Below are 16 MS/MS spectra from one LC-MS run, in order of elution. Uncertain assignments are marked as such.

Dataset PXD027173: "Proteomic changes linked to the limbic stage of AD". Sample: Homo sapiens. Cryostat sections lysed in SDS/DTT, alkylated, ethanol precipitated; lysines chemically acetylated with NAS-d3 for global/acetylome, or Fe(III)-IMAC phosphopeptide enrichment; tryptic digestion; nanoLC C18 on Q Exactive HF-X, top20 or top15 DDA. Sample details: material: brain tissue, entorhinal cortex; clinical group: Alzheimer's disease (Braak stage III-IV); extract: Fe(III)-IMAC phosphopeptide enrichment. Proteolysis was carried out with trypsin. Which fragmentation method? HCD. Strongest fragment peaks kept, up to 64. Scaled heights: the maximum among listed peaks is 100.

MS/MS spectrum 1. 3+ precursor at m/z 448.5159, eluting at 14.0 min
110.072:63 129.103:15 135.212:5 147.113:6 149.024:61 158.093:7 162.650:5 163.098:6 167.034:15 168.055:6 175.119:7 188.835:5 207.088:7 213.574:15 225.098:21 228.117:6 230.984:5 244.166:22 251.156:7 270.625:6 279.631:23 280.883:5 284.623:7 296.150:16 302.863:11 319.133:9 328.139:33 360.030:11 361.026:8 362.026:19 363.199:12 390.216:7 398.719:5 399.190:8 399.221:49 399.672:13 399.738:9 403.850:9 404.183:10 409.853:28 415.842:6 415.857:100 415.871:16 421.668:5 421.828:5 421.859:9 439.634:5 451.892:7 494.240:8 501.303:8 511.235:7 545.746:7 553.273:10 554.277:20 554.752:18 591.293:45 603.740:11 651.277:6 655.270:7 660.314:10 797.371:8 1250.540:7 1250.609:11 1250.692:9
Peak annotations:
y1 +R 175.119
y3 +ST 363.199
y4 +M 494.240
y5 +P 591.293
y5^2 296.150
y10^2 603.740
b2 +HS 225.098
y1-NH3 158.093
y6-H3PO4 660.314
y7-H3PO4 797.371
y7-H3PO4^2 399.190
y9-H3PO4^2 511.235
y10-H3PO4^2 554.752
b2-H2O 207.088
b5-H2O^2 284.623
b6-H3PO4 655.270
b6-H3PO4^2 328.139
p-H3PO4^3 415.857
H immonium 110.072
Sequence: HSHSHS[Phospho]PMSTR
Conf.: 0.90
Other candidates: HSHS[Phospho]HSPMSTR (0.05)
The site of the modification is ambiguous.
PTMs: phosphorylation on S6; Source protein: Transformer-2 protein homolog beta (TRA2B, P62995); Residues: 94-104

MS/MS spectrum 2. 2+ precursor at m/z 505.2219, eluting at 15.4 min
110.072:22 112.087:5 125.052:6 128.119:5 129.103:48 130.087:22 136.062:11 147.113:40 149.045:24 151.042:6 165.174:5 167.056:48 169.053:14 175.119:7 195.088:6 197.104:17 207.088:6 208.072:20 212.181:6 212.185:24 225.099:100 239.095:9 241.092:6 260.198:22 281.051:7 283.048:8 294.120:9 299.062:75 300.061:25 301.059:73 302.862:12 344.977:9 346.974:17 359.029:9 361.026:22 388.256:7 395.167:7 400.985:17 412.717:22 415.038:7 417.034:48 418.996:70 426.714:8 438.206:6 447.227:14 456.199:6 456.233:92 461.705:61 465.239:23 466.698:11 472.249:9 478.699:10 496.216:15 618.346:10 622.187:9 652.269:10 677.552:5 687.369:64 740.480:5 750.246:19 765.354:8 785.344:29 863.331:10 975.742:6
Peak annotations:
y1 +K 147.113
y2 +L 260.198
y3 +Q 388.256
y5 +TE 618.346
y6 +S[Phospho] 785.344
y7^2 +H 461.705
b2 +SH 225.099
b5 +S[Phospho]TE 622.187
b6 +Q 750.246
b7 +L 863.331
y1-H2O 129.103
y1-NH3 130.087
y6-H3PO4 687.369
y7-H3PO4^2 412.717
b2-H2O 207.088
b3-H3PO4 294.120
b4-H3PO4 395.167
b6-H3PO4 652.269
b7-H3PO4 765.354
a2 197.104
p-H3PO4^2 456.233
p-H2O^2 496.216
H immonium 110.072
Sequence: SHS[Phospho]TEQLK
Conf.: 0.98
Other candidates: none in contention
PTMs: phosphorylation on S3; Source protein: Oxysterol-binding protein-related protein 10 (OSBPL10, Q9BXB5); Residues: 324-331

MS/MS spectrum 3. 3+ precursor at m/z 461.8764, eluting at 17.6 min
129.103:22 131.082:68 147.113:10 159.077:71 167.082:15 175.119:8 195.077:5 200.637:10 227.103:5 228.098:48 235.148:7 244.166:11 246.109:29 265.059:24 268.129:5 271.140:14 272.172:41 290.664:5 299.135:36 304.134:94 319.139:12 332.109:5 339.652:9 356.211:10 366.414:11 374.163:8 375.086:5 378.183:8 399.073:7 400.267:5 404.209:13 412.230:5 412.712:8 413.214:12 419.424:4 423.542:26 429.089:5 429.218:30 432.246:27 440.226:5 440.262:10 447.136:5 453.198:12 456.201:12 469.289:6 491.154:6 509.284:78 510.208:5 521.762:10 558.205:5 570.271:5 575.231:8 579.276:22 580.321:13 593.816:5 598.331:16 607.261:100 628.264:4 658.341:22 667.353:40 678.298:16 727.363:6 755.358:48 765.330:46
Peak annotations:
y1 +R 175.119
y3 +PK 400.267
y3^2 200.637
y10^2 628.264
b5 575.231
y4-H3PO4 469.289
y4-H3PO4^2 235.148
y5-H3PO4 598.331
y5-H2O 678.298
y5-H2O^2 339.652
y6-H3PO4^2 356.211
y9-H3PO4^2 521.762
y10-H3PO4^2 579.276
b2-NH3 227.103
b5-NH3 558.205
p-H3PO4^3 429.218
p-NH3^3 456.201
Sequence: KDTDDIES[Phospho]PKR
Conf.: 0.90
Other candidates: none in contention
PTMs: phosphorylation on S8; Source protein: LIM and calponin homology domains-containing protein 1 (LIMCH1, Q9UPQ0); Residues: 162-172

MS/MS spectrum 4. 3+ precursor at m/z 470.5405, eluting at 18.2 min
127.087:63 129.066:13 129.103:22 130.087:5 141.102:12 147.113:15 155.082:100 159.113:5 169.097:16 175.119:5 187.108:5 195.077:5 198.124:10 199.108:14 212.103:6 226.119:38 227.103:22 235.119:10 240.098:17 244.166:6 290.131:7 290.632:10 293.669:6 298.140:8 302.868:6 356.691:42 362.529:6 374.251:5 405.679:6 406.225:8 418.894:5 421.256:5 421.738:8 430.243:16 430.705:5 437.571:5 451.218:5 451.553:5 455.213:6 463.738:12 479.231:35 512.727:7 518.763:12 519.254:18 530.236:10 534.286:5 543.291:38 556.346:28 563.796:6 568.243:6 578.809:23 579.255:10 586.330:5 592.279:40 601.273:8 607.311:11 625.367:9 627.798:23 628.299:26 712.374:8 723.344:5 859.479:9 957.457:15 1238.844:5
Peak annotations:
y1 +R 175.119
y3 +KA 374.251
y5 +PD 586.330
y5^2 293.669
y7^2 +GS[Phospho] 405.679
y8^2 +V 455.213
y9^2 +D 512.727
y7-H3PO4 712.374
y7-H3PO4^2 356.691
y8-H3PO4^2 406.225
y9-H3PO4^2 463.738
y10-NH3^2 568.243
b2-H2O 240.098
Sequence: EQQDVGS[Phospho]PDKAR
Conf.: 0.90
Other candidates: none in contention
PTMs: phosphorylation on S7; Source protein: Serine/threonine-protein kinase WNK2 (WNK2, Q9Y3S1); Residues: 554-565

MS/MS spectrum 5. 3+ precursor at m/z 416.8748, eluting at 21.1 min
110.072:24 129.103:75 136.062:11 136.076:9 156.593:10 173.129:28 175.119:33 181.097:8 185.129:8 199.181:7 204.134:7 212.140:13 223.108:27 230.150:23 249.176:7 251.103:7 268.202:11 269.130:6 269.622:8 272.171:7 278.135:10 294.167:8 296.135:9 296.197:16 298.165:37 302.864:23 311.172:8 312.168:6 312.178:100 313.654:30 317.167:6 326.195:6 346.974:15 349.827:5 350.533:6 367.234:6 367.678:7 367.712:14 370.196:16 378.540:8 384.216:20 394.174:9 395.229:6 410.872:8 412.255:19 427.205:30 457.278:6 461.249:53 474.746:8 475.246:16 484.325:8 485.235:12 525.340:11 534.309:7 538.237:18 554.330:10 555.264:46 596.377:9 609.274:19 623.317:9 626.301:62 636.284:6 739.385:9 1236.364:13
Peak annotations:
y1 +R 175.119
y2 +H 312.178
y2^2 156.593
y3 +D 427.205
y4 +Q 555.264
y4^2 278.135
y5 +A 626.301
y5^2 313.654
y6 +I 739.385
y6^2 370.196
b2 +TK 230.150
b5 +S[Phospho]LI 623.317
y2-H2O 294.167
y4-NH3 538.237
y4-H2O^2 269.130
y4-NH3^2 269.622
y5-NH3 609.274
y8-H3PO4^2 461.249
b2-H2O 212.140
b4-H3PO4 412.255
b5-H3PO4 525.340
b6-H3PO4 596.377
p-H3PO4^3 384.216
p-H2O^3 410.872
int(IA) 185.129
int(S[Phospho]LI) 394.174
H immonium 110.072
Sequence: TKS[Phospho]LIAQDHR
Conf.: 0.95
Other candidates: none in contention
PTMs: phosphorylation on S3; Source protein: Rho guanine nucleotide exchange factor 10 (ARHGEF10, O15013); Residues: 377-386

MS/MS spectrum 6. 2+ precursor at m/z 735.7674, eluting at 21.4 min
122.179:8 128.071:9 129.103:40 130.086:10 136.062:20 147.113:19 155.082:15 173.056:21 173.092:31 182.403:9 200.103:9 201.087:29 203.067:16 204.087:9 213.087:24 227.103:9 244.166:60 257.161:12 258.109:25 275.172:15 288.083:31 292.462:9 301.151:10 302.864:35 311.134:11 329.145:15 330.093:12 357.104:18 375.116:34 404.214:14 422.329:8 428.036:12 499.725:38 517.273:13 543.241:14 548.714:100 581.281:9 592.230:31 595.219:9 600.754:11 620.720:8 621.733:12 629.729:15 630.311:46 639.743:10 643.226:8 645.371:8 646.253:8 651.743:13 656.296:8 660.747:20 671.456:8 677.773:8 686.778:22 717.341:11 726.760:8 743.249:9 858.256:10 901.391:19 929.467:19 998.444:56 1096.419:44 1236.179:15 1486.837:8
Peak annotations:
y1 +K 147.113
y2 +Q 275.172
y3 +E 404.214
y5 +PE 630.311
y6 +S 717.341
y9 +PDS[Phospho] 1096.419
y9^2 548.714
y10^2 +S 592.230
b2 +GD 173.056
b3 +D 288.083
b4 +S 375.116
y1-H2O 129.103
y1-NH3 130.086
y2-H2O 257.161
y8-H3PO4 901.391
y9-H3PO4 998.444
y9-H3PO4^2 499.725
y10-H3PO4^2 543.241
y11-H3PO4^2 600.754
b4-H2O 357.104
b8-H3PO4 743.249
p-H3PO4^2 686.778
p-H2O^2 726.760
int(DS) 203.067
int(PD) 213.087
int(PE) 227.103
int(EQ) 258.109
Sequence: GDDSPDS[Phospho]SPEEQK
Conf.: 0.90
Other candidates: GDDSPDSS[Phospho]PEEQK (0.10)
The site of the modification is ambiguous.
PTMs: phosphorylation on S7; Source protein: Ankyrin-2 (ANK2, Q01484); Residues: 3270-3282

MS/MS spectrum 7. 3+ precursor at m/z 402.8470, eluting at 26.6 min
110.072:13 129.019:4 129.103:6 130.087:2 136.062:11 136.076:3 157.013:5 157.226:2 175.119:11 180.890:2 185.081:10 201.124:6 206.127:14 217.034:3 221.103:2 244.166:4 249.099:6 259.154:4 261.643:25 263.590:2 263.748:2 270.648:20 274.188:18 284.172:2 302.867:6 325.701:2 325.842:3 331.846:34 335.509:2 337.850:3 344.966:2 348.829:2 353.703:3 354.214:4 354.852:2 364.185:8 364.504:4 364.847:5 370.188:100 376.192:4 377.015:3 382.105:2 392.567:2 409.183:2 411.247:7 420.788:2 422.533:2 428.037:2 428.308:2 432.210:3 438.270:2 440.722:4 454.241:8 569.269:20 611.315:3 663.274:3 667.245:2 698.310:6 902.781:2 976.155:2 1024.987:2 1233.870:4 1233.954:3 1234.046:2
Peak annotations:
y1 +R 175.119
y2 +V 274.188
y3 +H 411.247
y3^2 206.127
y4^2 +E 270.648
y8^3 364.504
b5 667.245
y4-H2O^2 261.643
y7-H3PO4^2 440.722
b4-H3PO4 454.241
b5-H3PO4 569.269
b6-H3PO4 698.310
a2 201.124
p-H3PO4^3 370.188
H immonium 110.072
Sequence: DLRS[Phospho]DEHVR
Conf.: 0.99
Other candidates: none in contention
PTMs: phosphorylation on S4; Source protein: Rho-related GTP-binding protein RhoB (RHOB, P62745); Residues: 120-128

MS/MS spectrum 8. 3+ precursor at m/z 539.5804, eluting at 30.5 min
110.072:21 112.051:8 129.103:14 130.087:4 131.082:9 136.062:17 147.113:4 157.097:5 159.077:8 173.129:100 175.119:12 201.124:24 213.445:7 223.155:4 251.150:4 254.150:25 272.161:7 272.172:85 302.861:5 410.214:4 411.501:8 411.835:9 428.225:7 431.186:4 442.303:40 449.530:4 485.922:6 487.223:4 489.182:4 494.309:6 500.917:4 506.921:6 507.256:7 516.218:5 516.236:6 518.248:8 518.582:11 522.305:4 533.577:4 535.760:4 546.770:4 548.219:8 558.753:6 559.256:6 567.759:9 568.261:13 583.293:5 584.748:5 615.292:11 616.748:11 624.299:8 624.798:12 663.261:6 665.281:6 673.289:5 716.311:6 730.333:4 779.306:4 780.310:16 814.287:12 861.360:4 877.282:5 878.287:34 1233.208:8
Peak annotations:
y1 +R 175.119
y2 +P 272.172
y5 +HSS[Phospho] 663.261
y7 +PT 861.360
y7^2 431.186
y9^2 +SM[Oxidation] 548.219
y10^2 +H 616.748
b2 +AS 159.077
b3 +L 272.161
b5 +LH 522.305
b12^2 673.289
y4-H3PO4 428.225
y9-CH4SO^2 516.218
y10-H3PO4^2 567.759
y10-CH4SO^2 584.748
b3-H2O 254.150
b12-H3PO4^2 624.299
a2 131.082
a5 494.309
p-H3PO4^3 506.921
p-CH4SO^3 518.248
p-H2O^3 533.577
H immonium 110.072
p-H3PO4^3 M+1 507.256
p-CH4SO^3 M+1 518.582
y10-H3PO4^2 M+1 568.261
b12-H3PO4^2 M+1 624.798
Sequence: ASLLHSM[Oxidation]PTHSS[Phospho]PR
Conf.: 0.85
Other candidates: ASLLHSM[Oxidation]PTHS[Phospho]SPR (0.10)
The site of the modification is ambiguous.
PTMs: oxidation on M7 and phosphorylation on S12; Source protein: CLIP-associating protein 2 (CLASP2, O75122); Residues: 1002-1015

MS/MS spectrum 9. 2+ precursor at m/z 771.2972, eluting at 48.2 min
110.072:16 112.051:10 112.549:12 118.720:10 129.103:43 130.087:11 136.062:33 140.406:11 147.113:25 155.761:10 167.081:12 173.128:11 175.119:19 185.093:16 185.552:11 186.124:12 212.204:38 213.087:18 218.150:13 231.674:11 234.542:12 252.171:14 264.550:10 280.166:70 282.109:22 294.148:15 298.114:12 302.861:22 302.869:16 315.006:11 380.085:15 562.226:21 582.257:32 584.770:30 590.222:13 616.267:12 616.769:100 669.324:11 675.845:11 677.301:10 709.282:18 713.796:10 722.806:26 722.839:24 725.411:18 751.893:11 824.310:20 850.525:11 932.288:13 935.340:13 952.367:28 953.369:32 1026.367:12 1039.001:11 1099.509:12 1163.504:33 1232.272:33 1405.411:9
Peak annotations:
y1 +K 147.113
y2 +M[Oxidation] 294.148
y6 709.282
y7 +D 824.310
y8 +Q 952.367
b2 +DP 213.087
b3 +S[Phospho] 380.085
b5 +PI 590.222
y1-H2O 129.103
y1-NH3 130.087
y8-NH3 935.340
y11-H3PO4^2 616.267
b3-H3PO4 282.109
a2 185.093
a5 562.226
y8 M+1 953.369
Sequence: DPS[Phospho]PIQDGNEDM[Oxidation]K
Conf.: 0.99
Other candidates: none in contention
PTMs: phosphorylation on S3 and oxidation on M12; Source protein: Calcium/calmodulin-dependent protein kinase type IV (CAMK4, Q16566); Residues: 358-370

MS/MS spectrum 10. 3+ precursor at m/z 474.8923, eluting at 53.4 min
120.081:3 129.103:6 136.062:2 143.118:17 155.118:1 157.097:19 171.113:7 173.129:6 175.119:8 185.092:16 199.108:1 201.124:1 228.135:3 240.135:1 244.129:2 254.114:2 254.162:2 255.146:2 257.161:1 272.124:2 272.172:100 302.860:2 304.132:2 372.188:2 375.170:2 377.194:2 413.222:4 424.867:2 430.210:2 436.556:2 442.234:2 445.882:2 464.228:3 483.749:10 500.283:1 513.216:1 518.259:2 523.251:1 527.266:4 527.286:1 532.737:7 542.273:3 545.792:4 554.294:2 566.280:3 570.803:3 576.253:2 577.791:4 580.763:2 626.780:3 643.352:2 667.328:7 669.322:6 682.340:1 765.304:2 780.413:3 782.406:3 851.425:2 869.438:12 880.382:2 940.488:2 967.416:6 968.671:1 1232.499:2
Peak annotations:
y1 +R 175.119
y2 +P 272.172
y5 +QKD 643.352
y11^3 445.882
b2 +SP 185.092
b3 +S 272.124
b10^2 576.253
y2-H2O 254.162
y2-NH3 255.146
y8-H3PO4 940.488
y9-H3PO4^2 527.286
y10-H3PO4^2 570.803
b3-H2O 254.114
b7-H3PO4 682.340
b10-H3PO4^2 527.266
a2 157.097
a3 244.129
p-H3PO4^3 442.234
int(SI-CO) 173.129
int(SI) 201.124
int(QK) 257.161
int(QKD) 372.188
Sequence: SPSIDS[Phospho]IQKDPR
Conf.: 0.98
Other candidates: none in contention
PTMs: phosphorylation on S6

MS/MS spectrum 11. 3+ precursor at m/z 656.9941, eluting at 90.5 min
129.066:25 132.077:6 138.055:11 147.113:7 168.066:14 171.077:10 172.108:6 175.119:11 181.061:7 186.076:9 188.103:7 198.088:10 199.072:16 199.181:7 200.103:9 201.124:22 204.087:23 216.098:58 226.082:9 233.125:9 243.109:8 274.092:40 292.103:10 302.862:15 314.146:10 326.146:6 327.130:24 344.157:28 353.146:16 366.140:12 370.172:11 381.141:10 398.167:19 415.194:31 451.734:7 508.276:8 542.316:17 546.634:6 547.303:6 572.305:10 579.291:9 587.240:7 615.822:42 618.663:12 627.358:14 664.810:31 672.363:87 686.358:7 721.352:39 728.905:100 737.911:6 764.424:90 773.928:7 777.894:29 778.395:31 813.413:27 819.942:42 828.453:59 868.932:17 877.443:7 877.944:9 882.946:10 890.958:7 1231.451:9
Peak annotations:
y1 +R 175.119
y4 +PNR 542.316
y10^2 664.810
y11^2 +L 721.352
y12^2 +I 777.894
y13^2 +A 813.413
y14^2 +Q 877.443
b2 +TN 216.098
b3 +Q 344.157
b4 +A 415.194
y7-H3PO4^2 451.734
y8-H3PO4^2 508.276
y9-H3PO4^2 572.305
y10-H3PO4^2 615.822
y11-H3PO4^2 672.363
y12-H3PO4^2 728.905
y13-H3PO4^2 764.424
y14-H3PO4^2 828.453
y14-NH3^2 868.932
b2-H2O 198.088
b2-NH3 199.072
b3-H2O 326.146
b3-NH3 327.130
b4-NH3 398.167
a2 188.103
int(QA-CO) 172.108
int(QA) 200.103
int(LS) 201.124
int(NQ) 243.109
int(NQA) 314.146
y12^2 M+1 778.395
y14^2 M+1 877.944
Sequence: TNQAILSQLYQS[Phospho]PNRR
Conf.: 0.99
Other candidates: none in contention
PTMs: phosphorylation on S12; Source protein: ELAV-like protein 2 (ELAVL2, Q12926); Residues: 210-225

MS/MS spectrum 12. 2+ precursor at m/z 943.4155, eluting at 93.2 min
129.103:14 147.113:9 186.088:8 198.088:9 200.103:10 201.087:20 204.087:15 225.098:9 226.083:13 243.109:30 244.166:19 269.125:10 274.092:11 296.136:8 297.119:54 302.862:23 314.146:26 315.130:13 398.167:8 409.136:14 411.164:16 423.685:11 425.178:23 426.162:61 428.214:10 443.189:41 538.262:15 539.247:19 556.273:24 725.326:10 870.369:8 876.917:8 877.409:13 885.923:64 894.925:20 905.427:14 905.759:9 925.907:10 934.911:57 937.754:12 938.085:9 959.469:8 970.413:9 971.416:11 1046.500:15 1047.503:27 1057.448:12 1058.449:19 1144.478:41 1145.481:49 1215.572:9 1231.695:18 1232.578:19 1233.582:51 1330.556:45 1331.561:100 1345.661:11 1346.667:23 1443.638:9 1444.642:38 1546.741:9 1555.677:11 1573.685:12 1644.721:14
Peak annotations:
y1 +K 147.113
y2 +P 244.166
y3 +S[Phospho] 411.164
y8 970.413
y9 +S 1057.448
y10 +S 1144.478
y11 +W 1330.556
y12 +I 1443.638
b2 +QN 243.109
b3 +A 314.146
b4 +E 443.189
b5 +I 556.273
y1-H2O 129.103
y9-H3PO4 959.469
y10-H3PO4 1046.500
y11-H3PO4 1232.578
y12-H3PO4 1345.661
b2-H2O 225.098
b2-NH3 226.083
b3-H2O 296.136
b3-NH3 297.119
b4-H2O 425.178
b4-NH3 426.162
b5-H2O 538.262
b5-NH3 539.247
b6-NH3 725.326
p-NH3^2 934.911
int(NA) 186.088
int(AE) 201.087
int(NAE) 315.130
int(NAEI) 428.214
y10 M+1 1145.481
Sequence: QNAEIWSSTEETVS[Phospho]PK
Conf.: 0.98
Other candidates: none in contention
PTMs: phosphorylation on S14; Source protein: Sorbin and SH3 domain-containing protein 2 (SORBS2, O94875); Residues: 363-378

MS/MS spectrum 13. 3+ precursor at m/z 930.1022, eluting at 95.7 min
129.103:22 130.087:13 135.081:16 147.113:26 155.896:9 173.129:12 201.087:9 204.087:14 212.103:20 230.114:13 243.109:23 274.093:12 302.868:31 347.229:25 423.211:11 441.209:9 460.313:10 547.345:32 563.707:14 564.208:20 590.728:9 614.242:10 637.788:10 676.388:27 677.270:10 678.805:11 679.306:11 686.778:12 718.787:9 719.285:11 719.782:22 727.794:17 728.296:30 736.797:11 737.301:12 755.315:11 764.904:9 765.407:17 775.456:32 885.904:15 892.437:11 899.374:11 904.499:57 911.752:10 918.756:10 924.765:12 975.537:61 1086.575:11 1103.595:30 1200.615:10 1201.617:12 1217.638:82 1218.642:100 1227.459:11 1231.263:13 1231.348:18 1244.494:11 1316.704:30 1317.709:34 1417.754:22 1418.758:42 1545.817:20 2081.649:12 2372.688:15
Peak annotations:
y1 +K 147.113
y3 +TV 347.229
y4 +L 460.313
y5 +S 547.345
y6 +E 676.388
y7 +V 775.456
y8 +E 904.499
y9 +A 975.537
y10 +Q 1103.595
y11 +N 1217.638
y12 +V 1316.704
y13 +T 1417.754
y14 +Q 1545.817
b14^2 736.797
y1-H2O 129.103
y1-NH3 130.087
y10-NH3 1086.575
y11-NH3 1200.615
y14-NH3^2 764.904
b4-H3PO4 441.209
b11-H2O^2 563.707
b13-H2O^2 677.270
b14-H2O^2 727.794
int(AE) 201.087
int(QT-H2O) 212.103
int(QT) 230.114
int(NQ) 243.109
b14^2 M+1 737.301
y14-NH3^2 M+1 765.407
y11-NH3 M+1 1201.617
y11 M+1 1218.642
y12 M+1 1317.709
Sequence: QDKS[Phospho]SGASSESVQTVNQAEVESLTVK
Conf.: 0.30
Other candidates: QDKSS[Phospho]GASSESVQTVNQAEVESLTVK (0.30); QDKSSGAS[Phospho]SESVQTVNQAEVESLTVK (0.15); QDKSSGASS[Phospho]ESVQTVNQAEVESLTVK (0.10); anything else (0.15)
The site of the modification is ambiguous.
Source protein: Oxidation resistance protein 1 (OXR1, Q8N573); Residues: 360-385

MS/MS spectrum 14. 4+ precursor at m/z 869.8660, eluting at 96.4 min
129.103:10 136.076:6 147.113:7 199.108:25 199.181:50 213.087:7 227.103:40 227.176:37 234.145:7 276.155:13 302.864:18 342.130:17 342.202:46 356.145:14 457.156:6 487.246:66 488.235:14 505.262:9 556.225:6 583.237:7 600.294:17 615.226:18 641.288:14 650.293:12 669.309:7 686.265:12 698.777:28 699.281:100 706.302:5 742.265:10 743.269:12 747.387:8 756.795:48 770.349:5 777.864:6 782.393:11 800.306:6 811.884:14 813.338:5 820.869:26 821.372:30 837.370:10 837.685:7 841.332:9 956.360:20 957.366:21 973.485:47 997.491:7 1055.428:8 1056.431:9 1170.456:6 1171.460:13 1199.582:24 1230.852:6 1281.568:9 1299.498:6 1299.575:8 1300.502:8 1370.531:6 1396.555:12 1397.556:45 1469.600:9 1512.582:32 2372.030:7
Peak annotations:
y1 +K 147.113
y2 +S 234.145
y5 +AEA 505.262
y7 +LE 747.387
y9 +PE 973.485
y9^2 487.246
y11 +PE 1199.582
y11^2 600.294
y14^2 +PEE 777.864
b6 615.226
b7 +A 686.265
b9 +GG 800.306
b13 1170.456
b14 +E 1299.498
b15 +A 1370.531
b16 +V 1469.600
y1-H2O 129.103
y5-NH3 488.235
int(PDE) 342.130
int(PEE) 356.145
int(DPDE) 457.156
int(PELEAE) 669.309
b14 M+1 1300.502
Sequence: ASDPDEAGGPEGSEAVQSGT[Phospho]PEEPEPELEAEASK
Conf.: 0.50
Other candidates: ASDPDEAGGPEGSEAVQS[Phospho]GTPEEPEPELEAEASK (0.40)
The site of the modification is ambiguous.
Source protein: Nucleolar protein 3 (NOL3, O60936); Residues: 130-163

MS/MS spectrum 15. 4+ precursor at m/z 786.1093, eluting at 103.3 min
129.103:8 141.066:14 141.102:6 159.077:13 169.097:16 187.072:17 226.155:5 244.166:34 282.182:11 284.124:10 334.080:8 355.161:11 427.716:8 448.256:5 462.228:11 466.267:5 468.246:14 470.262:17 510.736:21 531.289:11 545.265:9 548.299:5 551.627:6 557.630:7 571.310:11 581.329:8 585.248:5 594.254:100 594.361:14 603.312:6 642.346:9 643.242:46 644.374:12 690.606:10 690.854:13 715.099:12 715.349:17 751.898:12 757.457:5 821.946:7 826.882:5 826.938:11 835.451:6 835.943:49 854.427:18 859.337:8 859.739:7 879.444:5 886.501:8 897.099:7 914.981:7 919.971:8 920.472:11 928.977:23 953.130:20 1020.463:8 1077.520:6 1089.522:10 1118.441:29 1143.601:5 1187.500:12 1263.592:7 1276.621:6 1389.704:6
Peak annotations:
y4 531.289
y5 +L 644.374
y6 +I 757.457
y7 +E 886.501
y9 +QE 1143.601
b15^2 859.337
b2-H3PO4 169.097
Sequence: S[Phospho]VVNSPHHSTQSDTC[Carbamidomethyl]PLAQEEILEINR
Conf.: 0.60
Other candidates: SVVNS[Phospho]PHHSTQSDTC[Carbamidomethyl]PLAQEEILEINR (0.15); anything else (0.25)
The site of the modification is ambiguous.

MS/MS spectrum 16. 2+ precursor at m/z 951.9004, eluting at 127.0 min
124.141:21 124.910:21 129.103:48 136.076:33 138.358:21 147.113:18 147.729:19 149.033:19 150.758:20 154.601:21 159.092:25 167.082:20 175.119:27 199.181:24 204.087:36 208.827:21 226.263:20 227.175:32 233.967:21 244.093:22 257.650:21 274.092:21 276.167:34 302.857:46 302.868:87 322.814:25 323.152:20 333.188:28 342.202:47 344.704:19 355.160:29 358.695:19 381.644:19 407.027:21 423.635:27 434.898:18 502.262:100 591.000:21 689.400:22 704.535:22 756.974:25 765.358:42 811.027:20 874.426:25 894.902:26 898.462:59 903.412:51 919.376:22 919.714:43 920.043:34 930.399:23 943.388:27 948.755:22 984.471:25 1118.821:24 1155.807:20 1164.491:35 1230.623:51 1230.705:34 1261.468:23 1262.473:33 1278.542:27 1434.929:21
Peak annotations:
y1 +R 175.119
y2 +T 276.167
y4 +PE 502.262
y10 1261.468
b2 +LL 227.175
b3 +D 342.202
a2 199.181
p-NH3^2 943.388
W immonium 159.092
y10 M+1 1262.473
Sequence: LLDWNSFNS[Phospho]DEPETR
Conf.: 0.65
Other candidates: LLDWNS[Phospho]FNSDEPETR (0.25)
The site of the modification is ambiguous.
Source protein: Isoform 5 of C2 domain-containing protein 5 (C2CD5, Q86YS7-5); Residues: 387-401